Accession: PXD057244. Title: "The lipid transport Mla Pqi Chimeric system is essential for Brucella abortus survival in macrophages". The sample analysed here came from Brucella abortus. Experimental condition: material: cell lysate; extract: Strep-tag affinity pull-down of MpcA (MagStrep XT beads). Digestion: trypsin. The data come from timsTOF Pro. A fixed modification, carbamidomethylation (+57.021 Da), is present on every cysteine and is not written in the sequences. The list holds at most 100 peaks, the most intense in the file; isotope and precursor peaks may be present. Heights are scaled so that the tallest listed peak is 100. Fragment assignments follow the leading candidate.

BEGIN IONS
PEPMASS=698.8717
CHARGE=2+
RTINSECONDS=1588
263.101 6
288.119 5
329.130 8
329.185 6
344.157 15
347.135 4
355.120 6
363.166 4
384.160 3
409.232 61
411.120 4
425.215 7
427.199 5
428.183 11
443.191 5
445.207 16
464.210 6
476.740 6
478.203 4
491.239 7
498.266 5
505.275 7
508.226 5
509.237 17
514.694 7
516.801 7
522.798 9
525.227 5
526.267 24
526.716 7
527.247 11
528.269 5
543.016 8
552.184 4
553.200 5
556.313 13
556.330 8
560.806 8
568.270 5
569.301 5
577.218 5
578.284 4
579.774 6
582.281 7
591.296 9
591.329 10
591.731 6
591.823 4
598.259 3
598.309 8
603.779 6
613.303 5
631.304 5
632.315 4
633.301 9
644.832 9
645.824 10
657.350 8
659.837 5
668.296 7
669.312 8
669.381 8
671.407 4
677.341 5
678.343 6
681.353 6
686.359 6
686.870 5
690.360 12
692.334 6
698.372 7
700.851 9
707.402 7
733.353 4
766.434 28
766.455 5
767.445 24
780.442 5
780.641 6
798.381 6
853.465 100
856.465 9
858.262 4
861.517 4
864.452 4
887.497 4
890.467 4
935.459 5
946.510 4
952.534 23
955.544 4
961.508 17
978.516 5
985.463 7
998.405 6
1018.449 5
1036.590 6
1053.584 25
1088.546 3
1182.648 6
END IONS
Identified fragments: y3 +PHR 409.23, y5 +LF 669.38, y6 +P 766.43, y7 +S 853.47, y8 +V 952.53, y9 +T 1053.58, y10++ +Q 591.33, b3 +TNQ 344.16, b4 +T 445.21, b6 +VS 631.30, b4-H2O 427.20, b4-NH3 428.18, b5-H2O 526.27, b5-NH3 527.25, precursor-NH3++ 690.36, int QTV 329.19
Plausible peptides:
1) TNQTVSPLFPHR, probability 0.99
Explained intensity: 40%; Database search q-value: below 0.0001; From protein: Aspartate carbamoyltransferase catalytic subunit (pyrB, Q577Z8); Location: 2-13; Species: Brucella abortus; Precursor neutral mass: 1395.729 Da; Residues whose order the peaks leave open: T1-N2, L8-F9, P10-R12